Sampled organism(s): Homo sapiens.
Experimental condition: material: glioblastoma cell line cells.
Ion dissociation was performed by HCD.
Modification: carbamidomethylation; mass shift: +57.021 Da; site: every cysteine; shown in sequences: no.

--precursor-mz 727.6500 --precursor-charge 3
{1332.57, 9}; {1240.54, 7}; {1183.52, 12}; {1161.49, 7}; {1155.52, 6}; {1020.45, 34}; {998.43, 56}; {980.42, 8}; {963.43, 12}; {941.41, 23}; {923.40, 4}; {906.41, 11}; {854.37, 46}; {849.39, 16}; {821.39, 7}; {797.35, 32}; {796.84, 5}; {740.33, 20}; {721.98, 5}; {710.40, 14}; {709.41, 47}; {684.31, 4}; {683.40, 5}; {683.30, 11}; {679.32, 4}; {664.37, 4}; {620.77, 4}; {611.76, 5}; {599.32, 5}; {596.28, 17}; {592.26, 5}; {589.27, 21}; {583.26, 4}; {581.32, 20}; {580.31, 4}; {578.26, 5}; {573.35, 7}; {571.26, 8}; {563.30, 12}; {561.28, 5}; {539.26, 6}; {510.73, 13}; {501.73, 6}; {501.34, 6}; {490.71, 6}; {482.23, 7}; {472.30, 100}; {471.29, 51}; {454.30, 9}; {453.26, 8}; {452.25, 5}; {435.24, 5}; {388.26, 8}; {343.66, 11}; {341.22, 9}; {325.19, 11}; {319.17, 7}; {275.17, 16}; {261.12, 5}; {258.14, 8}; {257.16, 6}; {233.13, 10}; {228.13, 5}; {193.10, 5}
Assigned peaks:
998.43,y12
854.37,y10
1020.45,b12
797.35,y9
941.41,y11
589.27,b7
740.33,y8
596.28,y6
849.39,b9
510.73,b12²⁺
963.43,b11
1183.52,b13
906.41,b10
343.66,b8²⁺
233.13,PY-CO internal
1332.57,y16
571.26,b7-H2O
980.42,y12-H2O
1161.49,y13
821.39,a9
1240.54,b14
319.17,y3
501.73,b12-H2O²⁺
539.26,y5
490.71,y12-H2O²⁺
1155.52,a13
561.28,a7
611.76,b14-H2O²⁺
721.98,precursor-NH3³⁺
578.26,y6-H2O
261.12,PY internal
592.26,b13²⁺
796.84,y18²⁺
620.77,b14²⁺
583.26,b13-H2O²⁺
923.40,y11-H2O
ID: GGRSSGSPYGGGYGSGGGSGGYGSR, confident
PTMs: none
Calculated mass: 2179.9267 Da
Precursor error: +0.7 ppm
Protein: Heterogeneous nuclear ribonucleoprotein A3 (HNRNPA3, P51991)
Residues: 352-376
Observed mass: 2179.928 Da
Residues whose order the peaks leave open: G1-S7, G18-S19, G21-Y22, G23-R25